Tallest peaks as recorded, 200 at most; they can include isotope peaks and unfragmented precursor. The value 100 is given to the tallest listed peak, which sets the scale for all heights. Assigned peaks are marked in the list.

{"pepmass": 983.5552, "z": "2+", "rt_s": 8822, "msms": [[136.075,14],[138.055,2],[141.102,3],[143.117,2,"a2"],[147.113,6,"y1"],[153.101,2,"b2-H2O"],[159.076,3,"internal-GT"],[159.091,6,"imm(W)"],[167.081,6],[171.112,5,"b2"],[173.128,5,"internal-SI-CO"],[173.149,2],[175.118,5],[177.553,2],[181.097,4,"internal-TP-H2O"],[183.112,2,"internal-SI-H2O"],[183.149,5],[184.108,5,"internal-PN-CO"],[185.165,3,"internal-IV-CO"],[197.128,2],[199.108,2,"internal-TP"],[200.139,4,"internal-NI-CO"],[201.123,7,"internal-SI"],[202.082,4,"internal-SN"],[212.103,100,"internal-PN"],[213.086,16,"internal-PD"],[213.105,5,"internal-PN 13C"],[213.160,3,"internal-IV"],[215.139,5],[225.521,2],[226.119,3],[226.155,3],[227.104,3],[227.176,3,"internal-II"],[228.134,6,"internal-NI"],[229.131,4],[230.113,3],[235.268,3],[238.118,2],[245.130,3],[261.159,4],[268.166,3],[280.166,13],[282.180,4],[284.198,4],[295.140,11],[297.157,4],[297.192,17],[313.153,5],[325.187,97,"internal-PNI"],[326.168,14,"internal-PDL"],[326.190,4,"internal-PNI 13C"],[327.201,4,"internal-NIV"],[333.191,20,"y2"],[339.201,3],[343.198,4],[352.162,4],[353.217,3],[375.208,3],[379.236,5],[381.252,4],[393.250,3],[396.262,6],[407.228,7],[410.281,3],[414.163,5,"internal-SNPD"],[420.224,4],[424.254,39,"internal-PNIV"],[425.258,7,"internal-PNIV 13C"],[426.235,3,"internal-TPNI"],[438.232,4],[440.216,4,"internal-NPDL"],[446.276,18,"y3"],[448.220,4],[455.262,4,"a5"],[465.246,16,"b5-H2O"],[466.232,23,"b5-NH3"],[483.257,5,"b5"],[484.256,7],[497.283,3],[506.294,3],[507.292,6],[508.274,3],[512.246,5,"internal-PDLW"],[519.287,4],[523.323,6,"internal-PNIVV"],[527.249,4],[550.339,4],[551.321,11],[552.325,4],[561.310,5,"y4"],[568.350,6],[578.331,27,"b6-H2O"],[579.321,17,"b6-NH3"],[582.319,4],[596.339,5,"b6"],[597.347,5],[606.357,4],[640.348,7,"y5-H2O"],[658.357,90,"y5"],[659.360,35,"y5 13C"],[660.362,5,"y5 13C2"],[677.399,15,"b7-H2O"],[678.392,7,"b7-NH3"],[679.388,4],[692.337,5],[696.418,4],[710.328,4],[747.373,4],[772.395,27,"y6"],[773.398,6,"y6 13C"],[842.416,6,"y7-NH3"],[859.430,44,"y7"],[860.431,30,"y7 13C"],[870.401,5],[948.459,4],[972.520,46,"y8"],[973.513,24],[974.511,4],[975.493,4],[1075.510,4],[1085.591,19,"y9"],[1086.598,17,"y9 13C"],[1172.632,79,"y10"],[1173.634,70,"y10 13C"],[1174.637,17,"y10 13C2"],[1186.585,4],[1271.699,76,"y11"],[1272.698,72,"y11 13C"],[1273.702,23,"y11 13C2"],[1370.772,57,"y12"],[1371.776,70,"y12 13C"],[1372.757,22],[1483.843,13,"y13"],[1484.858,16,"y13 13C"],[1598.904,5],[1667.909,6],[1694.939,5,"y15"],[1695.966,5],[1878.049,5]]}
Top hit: LGTPNIVVSIISNPDLWK
Assignment confidence: 99%
PTMs: none
Monoisotopic mass: 1965.0935 Da
Precursor error: +1.2 ppm
Intensity explained: 79%
Taxon: Mytilus edulis
Observed mass: 1965.096 Da
Order taken from the database: L1-G2, P4-N5

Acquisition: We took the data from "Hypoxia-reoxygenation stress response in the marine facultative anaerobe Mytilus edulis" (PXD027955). Source organism: Mytilus edulis. Experimental condition: material: digestive gland mitochondria; extract: phosphoprotein enrichment; treatment: normoxic control. The protease here was trypsin. For these measurements the instrument was Q Exactive.